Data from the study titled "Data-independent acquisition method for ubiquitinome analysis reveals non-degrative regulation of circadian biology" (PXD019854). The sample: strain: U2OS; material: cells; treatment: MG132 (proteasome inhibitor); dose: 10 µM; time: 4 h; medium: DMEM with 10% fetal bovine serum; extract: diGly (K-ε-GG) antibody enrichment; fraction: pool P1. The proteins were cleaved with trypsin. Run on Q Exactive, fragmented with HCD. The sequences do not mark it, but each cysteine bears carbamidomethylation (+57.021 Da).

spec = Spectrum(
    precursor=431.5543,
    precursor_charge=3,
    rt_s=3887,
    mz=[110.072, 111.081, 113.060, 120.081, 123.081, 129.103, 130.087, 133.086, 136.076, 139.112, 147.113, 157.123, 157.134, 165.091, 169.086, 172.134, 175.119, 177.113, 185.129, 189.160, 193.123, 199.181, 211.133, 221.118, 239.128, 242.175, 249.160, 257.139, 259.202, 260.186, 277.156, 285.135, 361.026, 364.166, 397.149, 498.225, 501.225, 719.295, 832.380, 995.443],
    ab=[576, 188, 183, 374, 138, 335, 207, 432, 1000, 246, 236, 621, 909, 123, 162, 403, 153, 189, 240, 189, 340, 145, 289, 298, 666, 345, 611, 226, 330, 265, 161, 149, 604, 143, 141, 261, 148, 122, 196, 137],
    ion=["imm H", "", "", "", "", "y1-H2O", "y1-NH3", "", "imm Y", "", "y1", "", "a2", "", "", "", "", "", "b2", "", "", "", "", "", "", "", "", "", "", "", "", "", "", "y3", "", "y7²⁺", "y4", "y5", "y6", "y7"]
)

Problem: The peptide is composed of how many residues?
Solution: Length: 10 residues.

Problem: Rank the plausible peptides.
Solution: ALIYLW[+31.9898]HGCK - 0.90